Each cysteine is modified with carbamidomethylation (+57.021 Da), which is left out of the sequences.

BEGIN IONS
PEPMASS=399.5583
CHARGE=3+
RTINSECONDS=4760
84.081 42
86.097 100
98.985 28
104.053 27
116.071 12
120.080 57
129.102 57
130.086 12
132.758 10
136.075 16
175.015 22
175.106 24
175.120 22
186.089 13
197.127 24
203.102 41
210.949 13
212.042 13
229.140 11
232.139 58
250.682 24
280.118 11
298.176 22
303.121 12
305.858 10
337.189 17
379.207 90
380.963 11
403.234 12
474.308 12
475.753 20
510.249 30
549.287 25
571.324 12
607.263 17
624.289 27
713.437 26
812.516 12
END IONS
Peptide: VKVFVNMFGR
Chance of being right: 98%
Other contenders: none found
Calculated monoisotopic mass: 1195.6536 Da | Precursor mass error: -0.4 ppm | Matched intensity: 40% | Cleavages seen: 6 of 9 | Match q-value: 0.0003 | Protein match: Transcription termination/antitermination protein NusG (nusG, A0ABM5M3M5) | Position in protein: 154-163 | Species: Bacillus atrophaeus | Neutral mass: 1195.653 Da | Stretches of unproven order: V1-F4
Fragment assignments: immonium K-17 (84.081) | immonium M (104.053) | immonium F (120.080) | y1 (175.120) | b4-17^2 (229.140) | y2 (232.139) | y3 (379.207) | b4 (474.308) | y4 (510.249) | y5-17 (607.263) | y5 (624.289)

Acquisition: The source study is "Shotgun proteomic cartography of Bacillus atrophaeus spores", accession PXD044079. Sample organism: Bacillus atrophaeus ATCC 9372. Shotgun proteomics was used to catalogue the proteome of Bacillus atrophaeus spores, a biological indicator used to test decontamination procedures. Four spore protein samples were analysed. Digestion enzyme: trypsin. Run on Q Exactive HF.